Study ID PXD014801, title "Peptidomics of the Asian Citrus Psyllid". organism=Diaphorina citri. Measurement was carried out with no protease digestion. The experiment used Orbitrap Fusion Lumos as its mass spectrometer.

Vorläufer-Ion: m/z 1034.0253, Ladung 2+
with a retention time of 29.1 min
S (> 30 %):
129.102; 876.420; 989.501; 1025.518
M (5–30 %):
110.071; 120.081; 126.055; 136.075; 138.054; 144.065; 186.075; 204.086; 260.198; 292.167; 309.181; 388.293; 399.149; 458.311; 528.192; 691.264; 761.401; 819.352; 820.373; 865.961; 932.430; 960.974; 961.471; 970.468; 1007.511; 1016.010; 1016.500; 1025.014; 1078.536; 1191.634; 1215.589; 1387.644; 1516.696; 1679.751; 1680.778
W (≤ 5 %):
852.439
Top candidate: AVDRGYVDIPEGDEYKLK (0.99)
PTMs: none
Elemental formula: C92H143N23O31
Precursor mass error: +1.9 ppm
Matched intensity: 68%
Backbone bonds with an ion: 9 of 17
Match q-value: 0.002
Observed mass: 2066.036 Da
Residues whose order the peaks leave open: A1-V7, P10-E11, G12-D13
Fragment ions:
y1-H2O: 129.102
imm(Y): 136.075
y2: 260.198
internal-YK: 292.167
y3: 388.293
internal-PEGD: 399.149
internal-PEGDE: 528.192
b7: 761.401
y7: 852.439
b8: 876.420
b17++: 960.974
b17++ M+1: 961.471
b9: 989.501
parent-H2O++: 1025.014
parent-NH3++: 1025.518
y9: 1078.536
y10: 1191.634
b11: 1215.589
b13: 1387.644
b14: 1516.696
b15: 1679.751